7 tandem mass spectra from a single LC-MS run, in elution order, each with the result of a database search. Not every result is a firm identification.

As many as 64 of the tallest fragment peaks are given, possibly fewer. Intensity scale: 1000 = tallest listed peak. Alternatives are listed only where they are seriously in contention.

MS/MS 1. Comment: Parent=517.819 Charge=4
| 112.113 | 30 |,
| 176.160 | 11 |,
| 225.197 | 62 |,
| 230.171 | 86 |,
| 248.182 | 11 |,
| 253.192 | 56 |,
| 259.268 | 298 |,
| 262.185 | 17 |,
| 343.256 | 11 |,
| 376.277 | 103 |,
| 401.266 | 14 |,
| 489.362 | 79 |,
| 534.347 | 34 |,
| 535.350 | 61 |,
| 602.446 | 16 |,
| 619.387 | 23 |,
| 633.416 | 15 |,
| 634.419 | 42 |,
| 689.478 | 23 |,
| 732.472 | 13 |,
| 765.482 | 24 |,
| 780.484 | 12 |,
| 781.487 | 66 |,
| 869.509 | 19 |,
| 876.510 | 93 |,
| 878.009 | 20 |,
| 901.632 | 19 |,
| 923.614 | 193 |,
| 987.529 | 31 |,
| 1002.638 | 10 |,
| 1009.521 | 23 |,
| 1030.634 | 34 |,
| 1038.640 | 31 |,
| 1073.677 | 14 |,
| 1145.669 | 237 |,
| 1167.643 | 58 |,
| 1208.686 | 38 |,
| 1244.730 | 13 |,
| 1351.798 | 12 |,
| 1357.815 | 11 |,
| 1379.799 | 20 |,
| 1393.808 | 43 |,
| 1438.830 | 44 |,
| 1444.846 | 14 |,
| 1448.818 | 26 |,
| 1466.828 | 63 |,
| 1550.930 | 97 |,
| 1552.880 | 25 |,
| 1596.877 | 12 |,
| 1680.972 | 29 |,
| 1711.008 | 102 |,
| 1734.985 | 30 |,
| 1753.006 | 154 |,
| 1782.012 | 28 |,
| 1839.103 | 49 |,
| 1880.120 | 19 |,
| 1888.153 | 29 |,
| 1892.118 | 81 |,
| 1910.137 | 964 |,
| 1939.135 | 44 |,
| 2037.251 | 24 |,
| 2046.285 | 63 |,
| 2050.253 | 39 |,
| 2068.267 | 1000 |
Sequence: [+229.1629]-SLNK[+229.1629]EDVLSILK[+229.1629] + a sodium ion in place of a proton (+21.982 Da) (site open)
Confidence: 40%
Not ruled out: another sequence or form - 60%
Identified fragments:
| 112.113 | 30 | <none>,
| 176.160 | 11 | <none>,
| 225.197 | 62 | <none>,
| 230.171 | 86 | <cleaved tag>,
| 248.182 | 11 | <none>,
| 253.192 | 56 | <none>,
| 259.268 | 298 | <none>,
| 262.185 | 17 | <none>,
| 343.256 | 11 | <none>,
| 376.277 | 103 | <y1>,
| 401.266 | 14 | <none>,
| 489.362 | 79 | <y2>,
| 534.347 | 34 | <none>,
| 535.350 | 61 | <none>,
| 602.446 | 16 | <y3>,
| 619.387 | 23 | <none>,
| 633.416 | 15 | <none>,
| 634.419 | 42 | <none>,
| 689.478 | 23 | <y4>,
| 732.472 | 13 | <none>,
| 765.482 | 24 | <none>,
| 780.484 | 12 | <none>,
| 781.487 | 66 | <none>,
| 869.509 | 19 | <none>,
| 876.510 | 93 | <none>,
| 878.009 | 20 | <none>,
| 901.632 | 19 | <y6>,
| 923.614 | 193 | <none>,
| 987.529 | 31 | <none>,
| 1002.638 | 10 | <a5>,
| 1009.521 | 23 | <none>,
| 1030.634 | 34 | <b5>,
| 1038.640 | 31 | <y7>,
| 1073.677 | 14 | <none>,
| 1145.669 | 237 | <none>,
| 1167.643 | 58 | <b6>,
| 1208.686 | 38 | <none>,
| 1244.730 | 13 | <none>,
| 1351.798 | 12 | <a8>,
| 1357.815 | 11 | <none>,
| 1379.799 | 20 | <b8>,
| 1393.808 | 43 | <none>,
| 1438.830 | 44 | <a9>,
| 1444.846 | 14 | <none>,
| 1448.818 | 26 | <b9-H2O>,
| 1466.828 | 63 | <b9>,
| 1550.930 | 97 | <none>,
| 1552.880 | 25 | <none>,
| 1596.877 | 12 | <none>,
| 1680.972 | 29 | <none>,
| 1711.008 | 102 | <none>,
| 1734.985 | 30 | <none>,
| 1753.006 | 154 | <none>,
| 1782.012 | 28 | <none>,
| 1839.103 | 49 | <none>,
| 1880.120 | 19 | <none>,
| 1888.153 | 29 | <none>,
| 1892.118 | 81 | <none>,
| 1910.137 | 964 | <none>,
| 1939.135 | 44 | <none>,
| 2037.251 | 24 | <none>,
| 2046.285 | 63 | <none>,
| 2050.253 | 39 | <none>,
| 2068.267 | 1000 | <p>

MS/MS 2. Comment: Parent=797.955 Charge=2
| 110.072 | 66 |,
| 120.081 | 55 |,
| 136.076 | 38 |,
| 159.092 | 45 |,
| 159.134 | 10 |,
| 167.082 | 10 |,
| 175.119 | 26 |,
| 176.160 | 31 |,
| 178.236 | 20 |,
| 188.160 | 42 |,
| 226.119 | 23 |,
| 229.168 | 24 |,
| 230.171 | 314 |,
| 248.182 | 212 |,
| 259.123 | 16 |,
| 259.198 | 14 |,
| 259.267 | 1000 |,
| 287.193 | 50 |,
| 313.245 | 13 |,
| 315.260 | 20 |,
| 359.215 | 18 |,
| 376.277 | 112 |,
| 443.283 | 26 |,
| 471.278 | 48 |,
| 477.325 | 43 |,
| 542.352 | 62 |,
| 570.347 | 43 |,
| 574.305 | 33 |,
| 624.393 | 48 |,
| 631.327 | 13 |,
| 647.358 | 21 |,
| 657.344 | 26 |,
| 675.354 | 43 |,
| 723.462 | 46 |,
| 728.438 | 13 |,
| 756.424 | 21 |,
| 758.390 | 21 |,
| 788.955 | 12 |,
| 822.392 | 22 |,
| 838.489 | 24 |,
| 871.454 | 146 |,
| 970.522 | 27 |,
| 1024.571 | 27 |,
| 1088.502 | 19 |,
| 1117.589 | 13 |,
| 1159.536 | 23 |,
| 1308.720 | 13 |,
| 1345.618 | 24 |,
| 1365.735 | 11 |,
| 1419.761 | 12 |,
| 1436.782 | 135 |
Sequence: [+229.1629]-GPSVWDVFTK[+229.1629] with an M+1 precursor
Confidence: 99%
Identified fragments:
| 110.072 | 66 | <none>,
| 120.081 | 55 | <F immonium>,
| 136.076 | 38 | <none>,
| 159.092 | 45 | <W immonium>,
| 159.134 | 10 | <none>,
| 167.082 | 10 | <none>,
| 175.119 | 26 | <none>,
| 176.160 | 31 | <none>,
| 178.236 | 20 | <none>,
| 188.160 | 42 | <none>,
| 226.119 | 23 | <none>,
| 229.168 | 24 | <none>,
| 230.171 | 314 | <cleaved tag>,
| 248.182 | 212 | <none>,
| 259.123 | 16 | <none>,
| 259.198 | 14 | <a1>,
| 259.267 | 1000 | <none>,
| 287.193 | 50 | <b1>,
| 313.245 | 13 | <none>,
| 315.260 | 20 | <none>,
| 359.215 | 18 | <none>,
| 376.277 | 112 | <y1>,
| 443.283 | 26 | <a3>,
| 471.278 | 48 | <b3>,
| 477.325 | 43 | <y2>,
| 542.352 | 62 | <a4>,
| 570.347 | 43 | <b4>,
| 574.305 | 33 | <none>,
| 624.393 | 48 | <y3>,
| 631.327 | 13 | <none>,
| 647.358 | 21 | <none>,
| 657.344 | 26 | <none>,
| 675.354 | 43 | <none>,
| 723.462 | 46 | <y4>,
| 728.438 | 13 | <none>,
| 756.424 | 21 | <b5>,
| 758.390 | 21 | <none>,
| 788.955 | 12 | <none>,
| 822.392 | 22 | <none>,
| 838.489 | 24 | <y5>,
| 871.454 | 146 | <b6>,
| 970.522 | 27 | <b7>,
| 1024.571 | 27 | <y6>,
| 1088.502 | 19 | <none>,
| 1117.589 | 13 | <b8>,
| 1159.536 | 23 | <none>,
| 1308.720 | 13 | <none>,
| 1345.618 | 24 | <none>,
| 1365.735 | 11 | <none>,
| 1419.761 | 12 | <none>,
| 1436.782 | 135 | <none>

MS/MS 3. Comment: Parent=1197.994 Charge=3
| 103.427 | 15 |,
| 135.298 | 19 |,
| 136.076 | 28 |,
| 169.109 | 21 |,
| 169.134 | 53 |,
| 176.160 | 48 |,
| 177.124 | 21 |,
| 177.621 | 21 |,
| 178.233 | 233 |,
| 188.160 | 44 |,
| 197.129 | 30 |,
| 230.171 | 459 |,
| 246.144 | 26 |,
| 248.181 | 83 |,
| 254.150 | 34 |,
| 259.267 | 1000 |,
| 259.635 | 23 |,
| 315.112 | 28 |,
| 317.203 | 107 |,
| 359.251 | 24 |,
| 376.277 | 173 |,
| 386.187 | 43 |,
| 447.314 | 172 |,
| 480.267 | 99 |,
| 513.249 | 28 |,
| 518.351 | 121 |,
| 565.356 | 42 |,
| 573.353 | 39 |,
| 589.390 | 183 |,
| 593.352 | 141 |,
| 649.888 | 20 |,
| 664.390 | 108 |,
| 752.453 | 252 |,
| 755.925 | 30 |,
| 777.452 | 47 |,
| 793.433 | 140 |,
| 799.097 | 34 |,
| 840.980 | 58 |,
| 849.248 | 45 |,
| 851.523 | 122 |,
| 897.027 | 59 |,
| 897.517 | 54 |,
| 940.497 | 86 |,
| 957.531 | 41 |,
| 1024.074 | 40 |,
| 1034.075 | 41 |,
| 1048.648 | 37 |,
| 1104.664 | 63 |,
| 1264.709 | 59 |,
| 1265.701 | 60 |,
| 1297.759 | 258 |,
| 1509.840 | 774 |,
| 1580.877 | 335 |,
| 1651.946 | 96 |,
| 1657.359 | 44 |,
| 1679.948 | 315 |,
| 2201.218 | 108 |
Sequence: [+229.1629]-SYLAEFK[+229.1629]PDAVIGTGGYVC[+57.0215]GPVVYAAAK[+229.1629] with an M+1 precursor
Confidence: 99%
Identified fragments:
| 103.427 | 15 | <none>,
| 135.298 | 19 | <none>,
| 136.076 | 28 | <Y immonium>,
| 169.109 | 21 | <none>,
| 169.134 | 53 | <int. PV-CO>,
| 176.160 | 48 | <none>,
| 177.124 | 21 | <none>,
| 177.621 | 21 | <none>,
| 178.233 | 233 | <none>,
| 188.160 | 44 | <none>,
| 197.129 | 30 | <int. PV>,
| 230.171 | 459 | <cleaved tag>,
| 246.144 | 26 | <none>,
| 248.181 | 83 | <none>,
| 254.150 | 34 | <int. GPV>,
| 259.267 | 1000 | <none>,
| 259.635 | 23 | <none>,
| 315.112 | 28 | <int. C[+57.0215]GP>,
| 317.203 | 107 | <b1>,
| 359.251 | 24 | <y1-NH3>,
| 376.277 | 173 | <y1>,
| 386.187 | 43 | <none>,
| 447.314 | 172 | <y2>,
| 480.267 | 99 | <b2>,
| 513.249 | 28 | <none>,
| 518.351 | 121 | <y3>,
| 565.356 | 42 | <a3>,
| 573.353 | 39 | <none>,
| 589.390 | 183 | <y4>,
| 593.352 | 141 | <b3>,
| 649.888 | 20 | <none>,
| 664.390 | 108 | <b4>,
| 752.453 | 252 | <y5>,
| 755.925 | 30 | <none>,
| 777.452 | 47 | <none>,
| 793.433 | 140 | <b5>,
| 799.097 | 34 | <none>,
| 840.980 | 58 | <none>,
| 849.248 | 45 | <none>,
| 851.523 | 122 | <y6>,
| 897.027 | 59 | <b12^2>,
| 897.517 | 54 | <none>,
| 940.497 | 86 | <b6>,
| 957.531 | 41 | <none>,
| 1024.074 | 40 | <b16-H2O^2>,
| 1034.075 | 41 | <none>,
| 1048.648 | 37 | <none>,
| 1104.664 | 63 | <y9>,
| 1264.709 | 59 | <none>,
| 1265.701 | 60 | <none>,
| 1297.759 | 258 | <b7>,
| 1509.840 | 774 | <b9>,
| 1580.877 | 335 | <b10>,
| 1651.946 | 96 | <a11>,
| 1657.359 | 44 | <none>,
| 1679.948 | 315 | <b11>,
| 2201.218 | 108 | <none>

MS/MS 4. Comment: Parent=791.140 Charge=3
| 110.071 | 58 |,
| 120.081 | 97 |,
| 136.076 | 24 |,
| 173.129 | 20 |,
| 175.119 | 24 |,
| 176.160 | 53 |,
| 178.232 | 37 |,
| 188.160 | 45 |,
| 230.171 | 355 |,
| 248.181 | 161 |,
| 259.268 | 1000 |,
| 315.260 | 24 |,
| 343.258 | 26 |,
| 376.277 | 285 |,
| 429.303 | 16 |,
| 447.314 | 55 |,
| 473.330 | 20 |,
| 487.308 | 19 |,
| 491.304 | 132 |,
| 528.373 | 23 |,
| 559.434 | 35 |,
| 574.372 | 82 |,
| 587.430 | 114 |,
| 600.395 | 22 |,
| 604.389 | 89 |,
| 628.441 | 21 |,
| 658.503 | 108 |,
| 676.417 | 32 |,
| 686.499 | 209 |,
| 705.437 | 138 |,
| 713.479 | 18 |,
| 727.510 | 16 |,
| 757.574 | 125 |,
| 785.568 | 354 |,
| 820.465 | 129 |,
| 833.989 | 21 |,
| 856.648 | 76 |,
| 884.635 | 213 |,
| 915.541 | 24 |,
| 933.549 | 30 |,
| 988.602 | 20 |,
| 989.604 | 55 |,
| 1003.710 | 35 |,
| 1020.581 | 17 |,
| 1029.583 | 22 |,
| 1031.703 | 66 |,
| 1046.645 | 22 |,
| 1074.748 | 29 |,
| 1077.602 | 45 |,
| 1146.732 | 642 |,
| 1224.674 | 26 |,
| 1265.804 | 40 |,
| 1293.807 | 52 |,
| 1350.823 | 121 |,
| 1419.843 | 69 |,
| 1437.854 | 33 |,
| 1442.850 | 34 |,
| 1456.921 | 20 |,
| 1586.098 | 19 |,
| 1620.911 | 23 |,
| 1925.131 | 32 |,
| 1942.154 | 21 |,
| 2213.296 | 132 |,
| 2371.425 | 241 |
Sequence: [+229.1629]-K[+229.1629]VVVFDFGSLDTLDK[+229.1629] with an M+1 precursor
Confidence: 99%
Identified fragments:
| 110.071 | 58 | <none>,
| 120.081 | 97 | <F immonium>,
| 136.076 | 24 | <none>,
| 173.129 | 20 | <none>,
| 175.119 | 24 | <none>,
| 176.160 | 53 | <none>,
| 178.232 | 37 | <none>,
| 188.160 | 45 | <none>,
| 230.171 | 355 | <cleaved tag>,
| 248.181 | 161 | <none>,
| 259.268 | 1000 | <none>,
| 315.260 | 24 | <none>,
| 343.258 | 26 | <none>,
| 376.277 | 285 | <y1>,
| 429.303 | 16 | <none>,
| 447.314 | 55 | <none>,
| 473.330 | 20 | <none>,
| 487.308 | 19 | <none>,
| 491.304 | 132 | <y2>,
| 528.373 | 23 | <none>,
| 559.434 | 35 | <a1>,
| 574.372 | 82 | <none>,
| 587.430 | 114 | <b1>,
| 600.395 | 22 | <none>,
| 604.389 | 89 | <y3>,
| 628.441 | 21 | <none>,
| 658.503 | 108 | <a2>,
| 676.417 | 32 | <none>,
| 686.499 | 209 | <b2>,
| 705.437 | 138 | <y4>,
| 713.479 | 18 | <none>,
| 727.510 | 16 | <none>,
| 757.574 | 125 | <a3>,
| 785.568 | 354 | <b3>,
| 820.465 | 129 | <y5>,
| 833.989 | 21 | <none>,
| 856.648 | 76 | <none>,
| 884.635 | 213 | <b4>,
| 915.541 | 24 | <y6-H2O>,
| 933.549 | 30 | <y6>,
| 988.602 | 20 | <none>,
| 989.604 | 55 | <none>,
| 1003.710 | 35 | <a5>,
| 1020.581 | 17 | <y7>,
| 1029.583 | 22 | <none>,
| 1031.703 | 66 | <b5>,
| 1046.645 | 22 | <none>,
| 1074.748 | 29 | <none>,
| 1077.602 | 45 | <y8>,
| 1146.732 | 642 | <b6>,
| 1224.674 | 26 | <y9>,
| 1265.804 | 40 | <a7>,
| 1293.807 | 52 | <b7>,
| 1350.823 | 121 | <b8>,
| 1419.843 | 69 | <b9-H2O>,
| 1437.854 | 33 | <b9>,
| 1442.850 | 34 | <none>,
| 1456.921 | 20 | <none>,
| 1586.098 | 19 | <none>,
| 1620.911 | 23 | <none>,
| 1925.131 | 32 | <none>,
| 1942.154 | 21 | <none>,
| 2213.296 | 132 | <none>,
| 2371.425 | 241 | <none>

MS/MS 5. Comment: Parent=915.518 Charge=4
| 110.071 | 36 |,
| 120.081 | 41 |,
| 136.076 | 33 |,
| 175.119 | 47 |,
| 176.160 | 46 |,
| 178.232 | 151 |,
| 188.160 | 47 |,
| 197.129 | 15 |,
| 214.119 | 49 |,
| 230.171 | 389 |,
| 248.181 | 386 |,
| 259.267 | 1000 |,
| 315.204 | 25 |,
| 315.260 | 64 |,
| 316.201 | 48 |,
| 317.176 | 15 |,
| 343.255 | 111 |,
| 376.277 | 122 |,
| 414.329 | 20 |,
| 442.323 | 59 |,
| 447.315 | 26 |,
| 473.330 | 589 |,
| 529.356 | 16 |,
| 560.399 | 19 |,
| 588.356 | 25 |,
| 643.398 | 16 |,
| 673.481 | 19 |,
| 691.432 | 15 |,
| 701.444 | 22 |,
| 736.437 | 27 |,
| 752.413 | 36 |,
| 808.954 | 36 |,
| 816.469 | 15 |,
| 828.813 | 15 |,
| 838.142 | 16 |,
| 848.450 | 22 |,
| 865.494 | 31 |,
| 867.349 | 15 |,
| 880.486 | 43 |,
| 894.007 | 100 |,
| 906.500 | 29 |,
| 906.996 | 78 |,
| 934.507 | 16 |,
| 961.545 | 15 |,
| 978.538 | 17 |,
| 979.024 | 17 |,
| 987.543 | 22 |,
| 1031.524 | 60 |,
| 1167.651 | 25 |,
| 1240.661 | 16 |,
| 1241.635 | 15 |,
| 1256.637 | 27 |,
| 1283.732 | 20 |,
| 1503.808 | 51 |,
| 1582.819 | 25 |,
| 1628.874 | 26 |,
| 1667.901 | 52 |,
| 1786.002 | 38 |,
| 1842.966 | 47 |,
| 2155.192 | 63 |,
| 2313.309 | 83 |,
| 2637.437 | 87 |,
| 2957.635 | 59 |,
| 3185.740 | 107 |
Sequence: [+229.1629]-LVSGGTGDDSK[+229.1629]GYFIK[+229.1629]PTIFADLDPK[+229.1629] with an M+1 precursor
Confidence: 99%
Identified fragments:
| 110.071 | 36 | <none>,
| 120.081 | 41 | <F immonium>,
| 136.076 | 33 | <Y immonium>,
| 175.119 | 47 | <none>,
| 176.160 | 46 | <none>,
| 178.232 | 151 | <none>,
| 188.160 | 47 | <none>,
| 197.129 | 15 | <none>,
| 214.119 | 49 | <none>,
| 230.171 | 389 | <cleaved tag>,
| 248.181 | 386 | <none>,
| 259.267 | 1000 | <none>,
| 315.204 | 25 | <none>,
| 315.260 | 64 | <a1>,
| 316.201 | 48 | <none>,
| 317.176 | 15 | <none>,
| 343.255 | 111 | <b1>,
| 376.277 | 122 | <y1>,
| 414.329 | 20 | <a2>,
| 442.323 | 59 | <b2>,
| 447.315 | 26 | <none>,
| 473.330 | 589 | <y2>,
| 529.356 | 16 | <b3>,
| 560.399 | 19 | <none>,
| 588.356 | 25 | <y3>,
| 643.398 | 16 | <b5>,
| 673.481 | 19 | <none>,
| 691.432 | 15 | <none>,
| 701.444 | 22 | <y4>,
| 736.437 | 27 | <none>,
| 752.413 | 36 | <none>,
| 808.954 | 36 | <none>,
| 816.469 | 15 | <y5>,
| 828.813 | 15 | <none>,
| 838.142 | 16 | <none>,
| 848.450 | 22 | <b13^2>,
| 865.494 | 31 | <none>,
| 867.349 | 15 | <none>,
| 880.486 | 43 | <none>,
| 894.007 | 100 | <none>,
| 906.500 | 29 | <none>,
| 906.996 | 78 | <none>,
| 934.507 | 16 | <none>,
| 961.545 | 15 | <none>,
| 978.538 | 17 | <b15^2>,
| 979.024 | 17 | <none>,
| 987.543 | 22 | <none>,
| 1031.524 | 60 | <b9>,
| 1167.651 | 25 | <none>,
| 1240.661 | 16 | <none>,
| 1241.635 | 15 | <none>,
| 1256.637 | 27 | <none>,
| 1283.732 | 20 | <none>,
| 1503.808 | 51 | <none>,
| 1582.819 | 25 | <none>,
| 1628.874 | 26 | <none>,
| 1667.901 | 52 | <none>,
| 1786.002 | 38 | <none>,
| 1842.966 | 47 | <b14>,
| 2155.192 | 63 | <none>,
| 2313.309 | 83 | <b16>,
| 2637.437 | 87 | <none>,
| 2957.635 | 59 | <b22>,
| 3185.740 | 107 | <b24>

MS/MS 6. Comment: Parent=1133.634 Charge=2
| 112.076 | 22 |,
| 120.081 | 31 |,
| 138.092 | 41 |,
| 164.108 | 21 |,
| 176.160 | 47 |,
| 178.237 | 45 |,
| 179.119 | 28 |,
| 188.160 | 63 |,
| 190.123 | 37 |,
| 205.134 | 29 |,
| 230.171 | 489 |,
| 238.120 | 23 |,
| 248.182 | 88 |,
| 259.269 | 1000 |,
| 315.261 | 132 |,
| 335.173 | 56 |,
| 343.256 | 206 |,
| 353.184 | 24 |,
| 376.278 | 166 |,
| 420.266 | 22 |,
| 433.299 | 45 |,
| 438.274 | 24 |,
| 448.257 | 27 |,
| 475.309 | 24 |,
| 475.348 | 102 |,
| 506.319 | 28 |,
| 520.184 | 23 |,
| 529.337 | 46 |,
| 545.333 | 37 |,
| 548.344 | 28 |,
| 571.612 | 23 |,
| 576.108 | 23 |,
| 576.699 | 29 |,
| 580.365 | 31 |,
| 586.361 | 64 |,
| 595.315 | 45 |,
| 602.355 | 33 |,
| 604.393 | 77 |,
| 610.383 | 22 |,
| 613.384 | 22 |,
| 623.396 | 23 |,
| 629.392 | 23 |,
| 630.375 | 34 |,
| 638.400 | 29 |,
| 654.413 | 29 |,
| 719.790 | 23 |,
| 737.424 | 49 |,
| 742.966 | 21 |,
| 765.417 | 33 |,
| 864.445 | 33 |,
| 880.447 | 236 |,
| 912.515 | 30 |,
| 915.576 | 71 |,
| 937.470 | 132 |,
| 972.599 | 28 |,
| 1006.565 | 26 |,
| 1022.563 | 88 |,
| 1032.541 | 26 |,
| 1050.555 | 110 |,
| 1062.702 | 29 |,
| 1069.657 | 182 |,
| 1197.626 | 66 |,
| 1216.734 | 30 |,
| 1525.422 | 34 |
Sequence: [+229.1629]-LWGYN[+0.9840]GEFPGPTIEVK[+229.1629]
Confidence: 55%
Not ruled out: [+229.1629]-LWGYNGEFPGPTIEVK[+229.1629] with an M+1 precursor - 30%
Identified fragments, taking the likeliest candidate:
| 112.076 | 22 | <none>,
| 120.081 | 31 | <F immonium>,
| 138.092 | 41 | <none>,
| 164.108 | 21 | <none>,
| 176.160 | 47 | <none>,
| 178.237 | 45 | <none>,
| 179.119 | 28 | <none>,
| 188.160 | 63 | <none>,
| 190.123 | 37 | <none>,
| 205.134 | 29 | <none>,
| 230.171 | 489 | <cleaved tag>,
| 238.120 | 23 | <none>,
| 248.182 | 88 | <none>,
| 259.269 | 1000 | <none>,
| 315.261 | 132 | <a1>,
| 335.173 | 56 | <none>,
| 343.256 | 206 | <b1>,
| 353.184 | 24 | <int. PGPT>,
| 376.278 | 166 | <y1>,
| 420.266 | 22 | <none>,
| 433.299 | 45 | <none>,
| 438.274 | 24 | <none>,
| 448.257 | 27 | <none>,
| 475.309 | 24 | <none>,
| 475.348 | 102 | <y2>,
| 506.319 | 28 | <none>,
| 520.184 | 23 | <none>,
| 529.337 | 46 | <b2>,
| 545.333 | 37 | <none>,
| 548.344 | 28 | <none>,
| 571.612 | 23 | <none>,
| 576.108 | 23 | <none>,
| 576.699 | 29 | <none>,
| 580.365 | 31 | <none>,
| 586.361 | 64 | <b3>,
| 595.315 | 45 | <int. PGPTIE>,
| 602.355 | 33 | <none>,
| 604.393 | 77 | <y3>,
| 610.383 | 22 | <none>,
| 613.384 | 22 | <none>,
| 623.396 | 23 | <none>,
| 629.392 | 23 | <none>,
| 630.375 | 34 | <none>,
| 638.400 | 29 | <none>,
| 654.413 | 29 | <none>,
| 719.790 | 23 | <none>,
| 737.424 | 49 | <none>,
| 742.966 | 21 | <none>,
| 765.417 | 33 | <none>,
| 864.445 | 33 | <b5>,
| 880.447 | 236 | <none>,
| 912.515 | 30 | <none>,
| 915.576 | 71 | <y6>,
| 937.470 | 132 | <none>,
| 972.599 | 28 | <y7>,
| 1006.565 | 26 | <none>,
| 1022.563 | 88 | <none>,
| 1032.541 | 26 | <none>,
| 1050.555 | 110 | <none>,
| 1062.702 | 29 | <none>,
| 1069.657 | 182 | <y8>,
| 1197.626 | 66 | <none>,
| 1216.734 | 30 | <y9>,
| 1525.422 | 34 | <none>

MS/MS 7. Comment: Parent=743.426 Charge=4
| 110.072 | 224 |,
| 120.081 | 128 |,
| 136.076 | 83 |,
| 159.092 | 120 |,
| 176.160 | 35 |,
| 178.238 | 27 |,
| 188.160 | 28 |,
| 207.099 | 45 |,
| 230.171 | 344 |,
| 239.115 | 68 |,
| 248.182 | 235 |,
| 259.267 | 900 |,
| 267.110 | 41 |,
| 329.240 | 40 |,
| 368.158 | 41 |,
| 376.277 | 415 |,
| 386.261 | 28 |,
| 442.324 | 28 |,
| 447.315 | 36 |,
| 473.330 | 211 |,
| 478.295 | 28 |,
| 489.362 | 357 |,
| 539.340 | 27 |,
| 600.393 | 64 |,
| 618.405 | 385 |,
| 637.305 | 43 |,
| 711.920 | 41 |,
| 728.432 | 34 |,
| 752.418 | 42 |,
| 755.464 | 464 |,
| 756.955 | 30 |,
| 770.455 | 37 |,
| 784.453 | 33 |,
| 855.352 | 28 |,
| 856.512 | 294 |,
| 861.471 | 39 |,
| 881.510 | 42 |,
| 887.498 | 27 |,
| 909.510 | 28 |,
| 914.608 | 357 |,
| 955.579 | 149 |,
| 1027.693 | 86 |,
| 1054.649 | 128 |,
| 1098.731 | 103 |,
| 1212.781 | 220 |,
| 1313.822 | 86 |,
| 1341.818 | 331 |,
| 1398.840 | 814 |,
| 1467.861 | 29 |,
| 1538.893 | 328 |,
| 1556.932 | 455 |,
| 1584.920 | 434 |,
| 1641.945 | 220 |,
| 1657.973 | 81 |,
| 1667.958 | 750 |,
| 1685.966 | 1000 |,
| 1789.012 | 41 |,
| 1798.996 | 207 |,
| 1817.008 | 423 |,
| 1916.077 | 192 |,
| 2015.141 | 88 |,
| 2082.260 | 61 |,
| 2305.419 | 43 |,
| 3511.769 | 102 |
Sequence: [+229.1629]-VIK[+229.1629]DLANEGWTMVVVTHEIK[+229.1629] with an M+1 precursor
Confidence: 90%
Identified fragments:
| 110.072 | 224 | <H immonium>,
| 120.081 | 128 | <none>,
| 136.076 | 83 | <none>,
| 159.092 | 120 | <W immonium>,
| 176.160 | 35 | <none>,
| 178.238 | 27 | <none>,
| 188.160 | 28 | <none>,
| 207.099 | 45 | <none>,
| 230.171 | 344 | <cleaved tag>,
| 239.115 | 68 | <int. TH>,
| 248.182 | 235 | <none>,
| 259.267 | 900 | <none>,
| 267.110 | 41 | <int. HE>,
| 329.240 | 40 | <b1>,
| 368.158 | 41 | <int. THE>,
| 376.277 | 415 | <y1>,
| 386.261 | 28 | <none>,
| 442.324 | 28 | <b2>,
| 447.315 | 36 | <none>,
| 473.330 | 211 | <none>,
| 478.295 | 28 | <y6^2>,
| 489.362 | 357 | <y2>,
| 539.340 | 27 | <none>,
| 600.393 | 64 | <y3-H2O>,
| 618.405 | 385 | <y3>,
| 637.305 | 43 | <none>,
| 711.920 | 41 | <none>,
| 728.432 | 34 | <none>,
| 752.418 | 42 | <none>,
| 755.464 | 464 | <y4>,
| 756.955 | 30 | <none>,
| 770.455 | 37 | <none>,
| 784.453 | 33 | <b10-NH3^2>,
| 855.352 | 28 | <none>,
| 856.512 | 294 | <y5>,
| 861.471 | 39 | <none>,
| 881.510 | 42 | <none>,
| 887.498 | 27 | <none>,
| 909.510 | 28 | <none>,
| 914.608 | 357 | <b4>,
| 955.579 | 149 | <y6>,
| 1027.693 | 86 | <b5>,
| 1054.649 | 128 | <y7>,
| 1098.731 | 103 | <b6>,
| 1212.781 | 220 | <b7>,
| 1313.822 | 86 | <a8>,
| 1341.818 | 331 | <b8>,
| 1398.840 | 814 | <b9>,
| 1467.861 | 29 | <none>,
| 1538.893 | 328 | <none>,
| 1556.932 | 455 | <a10>,
| 1584.920 | 434 | <b10>,
| 1641.945 | 220 | <none>,
| 1657.973 | 81 | <a11>,
| 1667.958 | 750 | <b11-H2O>,
| 1685.966 | 1000 | <b11>,
| 1789.012 | 41 | <a12>,
| 1798.996 | 207 | <b12-H2O>,
| 1817.008 | 423 | <b12>,
| 1916.077 | 192 | <b13>,
| 2015.141 | 88 | <b14>,
| 2082.260 | 61 | <none>,
| 2305.419 | 43 | <none>,
| 3511.769 | 102 | <none>

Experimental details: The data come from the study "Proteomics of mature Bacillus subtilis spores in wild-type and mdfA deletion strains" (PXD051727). The sample was obtained from Bacillus subtilis PY79. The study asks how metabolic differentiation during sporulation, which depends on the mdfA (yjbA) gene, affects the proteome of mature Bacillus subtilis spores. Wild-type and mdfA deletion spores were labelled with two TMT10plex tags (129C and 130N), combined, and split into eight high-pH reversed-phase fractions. Sample conditions: strain: PY79; material: mature spores; extract: high pH reversed-phase peptide fraction; fraction: 7. Protein digestion was performed with trypsin. The experiment used Orbitrap Fusion as its mass spectrometer.